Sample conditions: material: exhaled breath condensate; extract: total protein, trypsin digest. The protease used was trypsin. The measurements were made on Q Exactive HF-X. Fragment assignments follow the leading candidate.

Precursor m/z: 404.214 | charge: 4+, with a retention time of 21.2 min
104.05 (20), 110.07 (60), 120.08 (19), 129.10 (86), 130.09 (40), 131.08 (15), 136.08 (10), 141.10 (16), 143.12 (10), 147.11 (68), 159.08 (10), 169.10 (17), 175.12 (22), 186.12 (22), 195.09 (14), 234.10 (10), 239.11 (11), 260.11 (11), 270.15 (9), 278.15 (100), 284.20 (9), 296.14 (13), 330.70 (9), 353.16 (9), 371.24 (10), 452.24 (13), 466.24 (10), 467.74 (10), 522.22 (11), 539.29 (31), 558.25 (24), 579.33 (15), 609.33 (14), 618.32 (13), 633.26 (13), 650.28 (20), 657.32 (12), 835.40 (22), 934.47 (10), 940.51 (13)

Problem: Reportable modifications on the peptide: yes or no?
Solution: Yes: carbamidomethylation on K9.

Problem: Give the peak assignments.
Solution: [(147.11, "y1"), (278.15, "y2"), (522.22, "y4"), (650.28, "y5"), (835.40, "y6"), (934.47, "y7"), (467.74, "y7 2+"), (609.33, "y10 2+"), (452.24, "y11 3+"), (159.08, "b2"), (129.10, "y1-H2O"), (130.09, "y1-NH3"), (633.26, "y5-NH3"), (131.08, "a2"), (195.09, "internal-HG"), (239.11, "internal-TH"), (284.20, "internal-GLL"), (296.14, "internal-GTH"), (353.16, "internal-GTHG"), (558.25, "internal-K[Carbamidomethyl]QED"), (104.05, "immonium M"), (110.07, "immonium H")]

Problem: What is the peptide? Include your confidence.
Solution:
- TGTHGLLVK[Carbamidomethyl]QEDMK (90%)